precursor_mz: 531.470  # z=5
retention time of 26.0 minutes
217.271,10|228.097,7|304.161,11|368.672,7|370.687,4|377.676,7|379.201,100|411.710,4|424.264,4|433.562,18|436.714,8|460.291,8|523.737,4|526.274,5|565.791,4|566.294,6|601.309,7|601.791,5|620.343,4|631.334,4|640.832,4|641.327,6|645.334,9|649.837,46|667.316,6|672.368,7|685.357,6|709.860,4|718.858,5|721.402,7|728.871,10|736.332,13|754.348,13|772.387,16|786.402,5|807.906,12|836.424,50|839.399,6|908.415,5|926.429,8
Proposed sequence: ATPRPDSNSLASSAPATKDNPDGKQK [99%]
Calculated mass: 2652.3103 Da | Matched intensity: 39% | Bonds covered: 12 of 25 | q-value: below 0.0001 | Source protein: Treacle protein (Tcof1, O08784) | Observed mass: 2652.314 Da
Peaks accounted for: y4 460.29, y6 +PD 672.37, y7 +N 786.40, y10 2+ +TKD 565.79, y11 2+ +A 601.31, y12 2+ +P 649.84, y12 3+ 433.56, y13 2+ +A 685.36, y14 2+ +S 728.87, y15 2+ +S 772.39, y16 2+ +A 807.91, b8 839.40, b9 +S 926.43, y12-H2O 2+ 640.83, y12-NH3 2+ 641.33, b9-H2O 908.42, int(PRPDSN) 667.32, y10 2+ M+1 566.29

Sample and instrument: Sample organism: Mus musculus. Experimental condition: strain: NRAS-mutated mouse melanoma cells; material: cultured melanoma cells; medium: HAM F-12 with 10% fetal bovine serum; extract: anti-ARAF immunoprecipitation, on-bead tryptic digest. Enzyme used for proteolysis: trypsin. These are HCD spectra acquired on Q Exactive HF-X.